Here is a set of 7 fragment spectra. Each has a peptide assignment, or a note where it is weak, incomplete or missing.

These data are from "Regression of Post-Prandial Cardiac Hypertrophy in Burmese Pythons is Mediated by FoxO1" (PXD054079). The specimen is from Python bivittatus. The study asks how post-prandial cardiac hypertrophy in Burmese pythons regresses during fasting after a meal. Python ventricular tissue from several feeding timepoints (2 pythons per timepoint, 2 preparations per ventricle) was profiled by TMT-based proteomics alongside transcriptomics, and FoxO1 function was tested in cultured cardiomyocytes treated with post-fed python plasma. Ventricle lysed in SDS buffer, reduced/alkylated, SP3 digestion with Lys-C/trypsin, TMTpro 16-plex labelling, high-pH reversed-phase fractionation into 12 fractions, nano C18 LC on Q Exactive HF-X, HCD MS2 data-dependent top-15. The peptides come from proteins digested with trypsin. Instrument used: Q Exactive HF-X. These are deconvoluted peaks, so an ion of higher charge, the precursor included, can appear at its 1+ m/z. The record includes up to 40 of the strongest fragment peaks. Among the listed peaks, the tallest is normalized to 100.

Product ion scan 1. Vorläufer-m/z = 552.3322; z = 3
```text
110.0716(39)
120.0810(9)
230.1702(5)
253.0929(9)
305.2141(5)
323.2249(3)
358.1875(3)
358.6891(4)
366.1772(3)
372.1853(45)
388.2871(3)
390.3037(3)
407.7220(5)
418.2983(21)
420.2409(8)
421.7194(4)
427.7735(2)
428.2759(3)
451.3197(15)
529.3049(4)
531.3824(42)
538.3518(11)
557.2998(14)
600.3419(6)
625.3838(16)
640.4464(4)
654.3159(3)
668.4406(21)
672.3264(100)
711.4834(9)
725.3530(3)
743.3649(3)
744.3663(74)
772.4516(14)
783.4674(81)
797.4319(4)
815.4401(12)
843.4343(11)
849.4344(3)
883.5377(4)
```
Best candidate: (+304.21)-LLHDVFSSK(+304.21) at M+1 (0.99)
Calculated mass: 1652.9747 Da; Protein: Ectonucleoside triphosphate diphosphohydrolase 1 (ENTPD1, A0A9F2KUS5); Organism: Python bivittatus; Residues the ladder does not order: none
Assigned peaks:
451.3197 y(1)
538.3518 y(2)
625.3838 y(3)
772.4516 y(4)
418.2983 b(1)
531.3824 b(2)
668.4406 b(3)
783.4674 b(4)
390.3037 a(1)
640.4464 a(3)
253.0929 internal HD
366.1772 internal LHD
110.0716 Imm-H
120.0810 Imm-F
305.2141 tag ion

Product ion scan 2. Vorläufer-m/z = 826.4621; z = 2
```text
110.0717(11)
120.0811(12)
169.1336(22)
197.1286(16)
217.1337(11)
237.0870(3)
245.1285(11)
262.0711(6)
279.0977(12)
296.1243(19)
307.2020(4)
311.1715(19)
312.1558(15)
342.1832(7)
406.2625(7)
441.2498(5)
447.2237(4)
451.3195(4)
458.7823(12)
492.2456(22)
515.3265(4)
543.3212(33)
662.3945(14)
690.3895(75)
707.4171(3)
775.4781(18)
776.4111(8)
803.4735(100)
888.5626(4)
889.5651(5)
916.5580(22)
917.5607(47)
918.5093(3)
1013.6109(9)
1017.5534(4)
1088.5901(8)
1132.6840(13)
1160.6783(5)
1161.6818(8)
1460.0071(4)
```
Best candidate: (+304.21)-THFLLPFPVNY (0.99)
Calculated mass: 1650.9095 Da; Protein: Presequence protease, mitochondrial (PITRM1, A0A9F5J351); Organism: Python bivittatus; Cleavage: one end was not made by the enzyme; Residues the ladder does not order: P8-V9, N10-Y11
Assigned peaks:
296.1243 y(2)
492.2456 y(4)
406.2625 b(1)
543.3212 b(2)
690.3895 b(3)
803.4735 b(4)
916.5580 b(5)
458.7823 b(5)²⁺
1013.6109 b(6)
1160.6783 b(7)
279.0977 y(2)-NH3
515.3265 a(2)
662.3945 a(3)
775.4781 a(4)
888.5626 a(5)
1132.6840 a(7)
169.1336 internal PV-CO
197.1286 internal PV
217.1337 internal PF-CO
245.1285 internal PF
311.1715 internal PVN
342.1832 internal PFP
441.2498 internal PFPV
110.0717 Imm-H
120.0811 Imm-F

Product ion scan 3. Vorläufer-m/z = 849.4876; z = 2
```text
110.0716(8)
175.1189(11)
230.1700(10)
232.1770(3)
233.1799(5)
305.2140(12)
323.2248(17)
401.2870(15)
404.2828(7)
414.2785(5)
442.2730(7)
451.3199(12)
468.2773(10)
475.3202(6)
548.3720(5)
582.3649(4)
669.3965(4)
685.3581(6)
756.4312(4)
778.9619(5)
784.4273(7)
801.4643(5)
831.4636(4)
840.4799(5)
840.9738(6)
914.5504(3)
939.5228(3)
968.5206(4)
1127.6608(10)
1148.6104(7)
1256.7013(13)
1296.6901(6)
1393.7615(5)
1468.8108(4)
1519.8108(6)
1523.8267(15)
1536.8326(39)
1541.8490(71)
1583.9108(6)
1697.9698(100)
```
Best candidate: (+304.21)-HENVIGINDILR at M+1 (0.70)
Assigned peaks:
175.1189 y(1)
401.2870 y(3)
442.2730 b(1)
685.3581 b(3)
784.4273 b(4)
1296.6901 b(9)
414.2785 a(1)
756.4312 a(4)
840.4799 precursor-NH3²⁺
110.0716 Imm-H
305.2140 tag ion

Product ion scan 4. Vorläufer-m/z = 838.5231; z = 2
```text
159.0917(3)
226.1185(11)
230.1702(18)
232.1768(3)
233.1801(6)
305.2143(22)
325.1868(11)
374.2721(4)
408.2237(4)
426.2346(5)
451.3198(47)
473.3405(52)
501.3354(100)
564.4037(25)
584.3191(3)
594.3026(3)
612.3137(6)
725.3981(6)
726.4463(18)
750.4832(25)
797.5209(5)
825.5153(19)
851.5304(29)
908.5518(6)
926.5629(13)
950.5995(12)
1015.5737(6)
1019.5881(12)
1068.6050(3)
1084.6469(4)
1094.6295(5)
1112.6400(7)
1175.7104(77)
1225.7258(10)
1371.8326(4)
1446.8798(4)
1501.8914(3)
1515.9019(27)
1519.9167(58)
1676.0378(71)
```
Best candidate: (+304.21)-PVPQVTWIK(+304.21) (0.99)
Calculated mass: 1675.0318 Da; Protein: Titin (TTN, A0A9F5I8Y1); Organism: Python bivittatus; Residues the ladder does not order: P1-V2, P3-Q4
Assigned peaks:
451.3198 y(1)
564.4037 y(2)
750.4832 y(3)
851.5304 y(4)
950.5995 y(5)
1175.7104 y(7)
501.3354 b(2)
726.4463 b(4)
825.5153 b(5)
926.5629 b(6)
1112.6400 b(7)
1225.7258 b(8)
908.5518 b(6)-H2O
1094.6295 b(7)-H2O
374.2721 a(1)
473.3405 a(2)
797.5209 a(5)
1084.6469 a(7)
1676.0378 precursor
226.1185 internal PQ
325.1868 internal VPQ
426.2346 internal PQVT
612.3137 internal PQVTW
725.3981 internal PQVTWI
159.0917 Imm-W
305.2143 tag ion

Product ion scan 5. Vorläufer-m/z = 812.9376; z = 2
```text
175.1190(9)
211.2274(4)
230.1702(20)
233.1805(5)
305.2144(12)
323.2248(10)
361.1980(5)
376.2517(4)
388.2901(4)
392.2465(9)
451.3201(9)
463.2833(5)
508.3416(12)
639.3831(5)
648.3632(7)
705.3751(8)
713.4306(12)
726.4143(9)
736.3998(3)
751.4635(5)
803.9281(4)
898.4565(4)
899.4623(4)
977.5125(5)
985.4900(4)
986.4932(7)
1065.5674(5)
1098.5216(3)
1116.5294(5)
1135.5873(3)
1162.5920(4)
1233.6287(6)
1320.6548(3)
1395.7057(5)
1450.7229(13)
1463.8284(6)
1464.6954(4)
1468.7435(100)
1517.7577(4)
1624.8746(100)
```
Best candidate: (+304.21)-SAGQSYSMGK(+304.21) at M+1 (0.99)
Calculated mass: 1622.8583 Da; Protein: Xin actin-binding repeat-containing protein 1-like (LOC103065898, A0A9F5MTW9); Organism: Python bivittatus; Residues the ladder does not order: G3-Q4, S5-Y6
Assigned peaks:
451.3201 y(1)
508.3416 y(2)
639.3831 y(3)
726.4143 y(4)
392.2465 b(1)
463.2833 b(2)
648.3632 b(4)
898.4565 b(6)
985.4900 b(7)
1116.5294 b(8)
1098.5216 b(8)-H2O
803.9281 precursor-NH3²⁺
305.2144 tag ion
899.4623 b(6)+i
986.4932 b(7)+i

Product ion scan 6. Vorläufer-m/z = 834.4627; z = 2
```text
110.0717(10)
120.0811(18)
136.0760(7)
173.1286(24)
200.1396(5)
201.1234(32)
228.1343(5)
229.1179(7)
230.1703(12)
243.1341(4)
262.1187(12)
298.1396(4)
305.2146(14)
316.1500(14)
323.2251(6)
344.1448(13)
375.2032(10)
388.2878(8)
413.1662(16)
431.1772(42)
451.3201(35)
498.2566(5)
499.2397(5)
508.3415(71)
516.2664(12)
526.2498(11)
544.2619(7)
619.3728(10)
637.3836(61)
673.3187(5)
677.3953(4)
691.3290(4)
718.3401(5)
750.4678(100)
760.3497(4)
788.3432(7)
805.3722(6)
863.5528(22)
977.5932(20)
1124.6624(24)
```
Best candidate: SLDDIFNILEGK(+304.21) (0.99)
Calculated mass: 1666.9102 Da; Protein: Carnitine O-palmitoyltransferase 2, mitochondrial (CPT2, A0A9F2N695); Organism: Python bivittatus; Residues the ladder does not order: S1-L2
Assigned peaks:
451.3201 y(1)
508.3415 y(2)
637.3836 y(3)
750.4678 y(4)
863.5528 y(5)
977.5932 y(6)
1124.6624 y(7)
619.3728 y(8)²⁺
201.1234 b(2)
316.1500 b(3)
431.1772 b(4)
544.2619 b(5)
691.3290 b(6)
805.3722 b(7)
298.1396 b(3)-H2O
413.1662 b(4)-H2O
526.2498 b(5)-H2O
673.3187 b(6)-H2O
788.3432 b(7)-NH3
173.1286 a(2)
516.2664 a(5)
200.1396 internal NI-CO
228.1343 internal NI
229.1179 internal LD
243.1341 internal LE
262.1187 internal FN
344.1448 internal LDD
375.2032 internal IFN
120.0811 Imm-F
305.2146 tag ion

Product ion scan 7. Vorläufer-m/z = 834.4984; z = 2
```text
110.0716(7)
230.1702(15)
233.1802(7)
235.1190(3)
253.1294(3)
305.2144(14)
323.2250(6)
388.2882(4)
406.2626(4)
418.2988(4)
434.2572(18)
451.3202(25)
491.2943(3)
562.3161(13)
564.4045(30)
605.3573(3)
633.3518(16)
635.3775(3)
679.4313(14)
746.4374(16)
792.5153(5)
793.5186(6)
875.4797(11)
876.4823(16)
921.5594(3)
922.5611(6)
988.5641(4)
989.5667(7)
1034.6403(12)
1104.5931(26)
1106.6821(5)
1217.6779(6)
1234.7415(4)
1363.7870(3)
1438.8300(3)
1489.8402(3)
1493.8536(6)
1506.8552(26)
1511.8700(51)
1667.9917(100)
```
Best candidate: (+304.21)-EQALEIDLK(+304.21) at M+1 (0.99)
Calculated mass: 1665.9798 Da; Protein: Presequence protease, mitochondrial (PITRM1, A0A9F5J351); Organism: Python bivittatus; Residues the ladder does not order: none
Assigned peaks:
451.3202 y(1)
564.4045 y(2)
679.4313 y(3)
792.5153 y(4)
921.5594 y(5)
1034.6403 y(6)
434.2572 b(1)
562.3161 b(2)
633.3518 b(3)
746.4374 b(4)
875.4797 b(5)
988.5641 b(6)
406.2626 a(1)
605.3573 a(3)
305.2144 tag ion
793.5186 y(4)+i
876.4823 b(5)+i
922.5611 y(5)+i
989.5667 b(6)+i